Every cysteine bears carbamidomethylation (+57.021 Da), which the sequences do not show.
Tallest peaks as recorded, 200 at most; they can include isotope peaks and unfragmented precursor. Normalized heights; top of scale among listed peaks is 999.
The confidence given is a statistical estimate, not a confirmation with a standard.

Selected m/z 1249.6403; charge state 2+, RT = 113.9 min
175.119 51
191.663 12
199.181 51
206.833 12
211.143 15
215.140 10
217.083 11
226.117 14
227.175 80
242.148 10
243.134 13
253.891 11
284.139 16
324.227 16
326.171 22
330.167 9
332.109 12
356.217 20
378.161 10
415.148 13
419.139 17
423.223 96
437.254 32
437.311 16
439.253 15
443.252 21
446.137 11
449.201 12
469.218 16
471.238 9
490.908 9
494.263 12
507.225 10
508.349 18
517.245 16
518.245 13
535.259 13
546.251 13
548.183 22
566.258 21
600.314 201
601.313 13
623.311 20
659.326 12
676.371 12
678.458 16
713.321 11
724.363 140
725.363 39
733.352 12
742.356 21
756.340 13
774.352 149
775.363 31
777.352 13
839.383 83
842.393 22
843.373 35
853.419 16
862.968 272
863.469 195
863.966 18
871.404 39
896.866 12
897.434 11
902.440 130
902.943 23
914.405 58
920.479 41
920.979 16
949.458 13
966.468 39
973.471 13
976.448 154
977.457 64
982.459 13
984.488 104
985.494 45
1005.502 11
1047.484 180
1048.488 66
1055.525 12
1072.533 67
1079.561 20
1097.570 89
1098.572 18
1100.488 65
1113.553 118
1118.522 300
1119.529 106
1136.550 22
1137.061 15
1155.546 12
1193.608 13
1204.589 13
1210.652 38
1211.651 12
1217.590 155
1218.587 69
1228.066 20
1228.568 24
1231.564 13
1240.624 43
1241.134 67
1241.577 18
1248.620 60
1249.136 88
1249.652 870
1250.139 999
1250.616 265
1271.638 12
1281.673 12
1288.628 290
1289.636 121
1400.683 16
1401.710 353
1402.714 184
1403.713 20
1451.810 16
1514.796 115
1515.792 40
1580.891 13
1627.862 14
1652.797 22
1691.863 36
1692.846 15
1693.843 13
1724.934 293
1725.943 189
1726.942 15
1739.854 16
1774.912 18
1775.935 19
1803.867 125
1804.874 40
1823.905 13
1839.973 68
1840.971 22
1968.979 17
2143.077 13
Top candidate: LLESSEDPLILAVAAHDTGEYVR (near certain, 99%)
Theoretical neutral mass: 2497.2700 Da
Bonds covered: 19 of 22
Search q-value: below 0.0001
Protein: V-type proton ATPase subunit H (NEMVEDRAFT_v1g164874, A7S0D1)
Organism: Nematostella vectensis
Observed mass: 2497.266 Da
Matched peaks: 175.119 = y1, 437.254 = y3, 623.311 = y5, 724.363 = y6, 839.383 = y7, 976.448 = y8, 1047.484 = y9, 1118.522 = y10, 1217.590 = y11, 1288.628 = y12, 1401.710 = y13, 1514.796 = y14, 1627.862 = y15, 1724.934 = y16, 862.968 = y16++, 1839.973 = y17, 920.479 = y17++, 1968.979 = y18, 2143.077 = y20, 1136.550 = y21++, 227.175 = b2, 356.217 = b3, 443.252 = b4, 659.326 = b6, 774.352 = b7, 871.404 = b8, 984.488 = b9, 1097.570 = b10, 1210.652 = b11, 1451.810 = b14, 1774.912 = b17, 756.340 = b7-H2O, 966.468 = b9-H2O, 1079.561 = b10-H2O, 199.181 = a2, 1240.624 = parent-H2O++, 211.143 = int PL, 215.140 = int LE-CO, 217.083 = int ES, 242.148 = int AVA, 243.134 = int LE, 324.227 = int PLI, 326.171 = int DPL, 330.167 = int LES, 332.109 = int SED, 419.139 = int SSED, 437.311 = int PLIL, 439.253 = int DPLI, 449.201 = int GEYV, 508.349 = int PLILA, 725.363 = y6 iso1, 863.469 = y16++ iso1, 863.966 = y16++ iso2, 920.979 = y17++ iso1, 977.457 = y8 iso1, 985.494 = b9 iso1, 1048.488 = y9 iso1, 1098.572 = b10 iso1, 1119.529 = y10 iso1, 1137.061 = y21++ iso1, 1211.651 = b11 iso1, 1218.587 = y11 iso1, 1241.134 = parent-H2O++ iso1, 1289.636 = y12 iso1, 1402.714 = y13 iso1, 1403.713 = y13 iso2, 1515.792 = y14 iso1, 1725.943 = y16 iso1, 1726.942 = y16 iso2, 1840.971 = y17 iso1

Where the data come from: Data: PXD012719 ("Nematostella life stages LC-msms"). The origin of the sample is Nematostella vectensis. enzyme=trypsin. Instrument and fragmentation method: Q Exactive, HCD.